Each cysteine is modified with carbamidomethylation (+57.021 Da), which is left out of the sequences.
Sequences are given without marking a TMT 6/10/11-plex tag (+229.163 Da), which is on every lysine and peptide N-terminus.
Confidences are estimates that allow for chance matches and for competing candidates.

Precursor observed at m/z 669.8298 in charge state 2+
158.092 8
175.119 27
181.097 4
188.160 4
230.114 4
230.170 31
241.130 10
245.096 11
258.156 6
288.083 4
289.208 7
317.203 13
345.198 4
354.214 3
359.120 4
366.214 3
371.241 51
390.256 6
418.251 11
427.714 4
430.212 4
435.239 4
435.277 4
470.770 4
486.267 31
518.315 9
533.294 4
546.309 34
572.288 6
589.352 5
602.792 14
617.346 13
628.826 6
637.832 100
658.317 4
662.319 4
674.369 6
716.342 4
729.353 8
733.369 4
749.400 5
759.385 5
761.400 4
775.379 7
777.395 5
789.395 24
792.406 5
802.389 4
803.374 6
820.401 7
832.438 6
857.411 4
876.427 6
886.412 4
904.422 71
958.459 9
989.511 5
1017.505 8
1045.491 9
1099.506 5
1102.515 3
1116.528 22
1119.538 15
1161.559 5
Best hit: STQAGDDLM[+15.9949]R
Chance of being right: 0.99
PTMs: oxidation on M9
Elemental formula: C50[13C]4H92N15[15N]O21S
Matched intensity: 71%
Bond coverage: 9 of 9
From protein: Growth arrest-specific protein 7 (Gas7, O55148)
Position in protein: 322-331
Taxon: Rattus norvegicus
Residues whose order the peaks leave open: none
Matched peaks:
| m/z | ion |
|---|---|
| 158.092 | y1-NH3 |
| 175.119 | y1 |
| 230.170 | intact tag |
| 258.156 | y2-CH4SO |
| 288.083 | int. GDD |
| 289.208 | a1 |
| 317.203 | b1 |
| 359.120 | int. AGDD |
| 371.241 | y3-CH4SO |
| 390.256 | a2 |
| 418.251 | b2 |
| 435.239 | y3 |
| 486.267 | y4-CH4SO |
| 518.315 | a3 |
| 546.309 | b3 |
| 589.352 | a4 |
| 617.346 | b4 |
| 637.832 | parent-CH4SO 2+ |
| 658.317 | y6-CH4SO |
| 674.369 | b5 |
| 729.353 | y7-CH4SO |
| 761.400 | a6 |
| 789.395 | b6 |
| 857.411 | y8-CH4SO |
| 876.427 | a7 |
| 886.412 | b7-H2O |
| 904.422 | b7 |
| 958.459 | y9-CH4SO |
| 989.511 | a8 |
| 1017.505 | b8 |

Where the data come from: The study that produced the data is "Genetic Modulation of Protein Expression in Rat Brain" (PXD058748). Sample organism: Rattus norvegicus. Digestion protease: trypsin. Instrument: Orbitrap Fusion; fragmentation: HCD.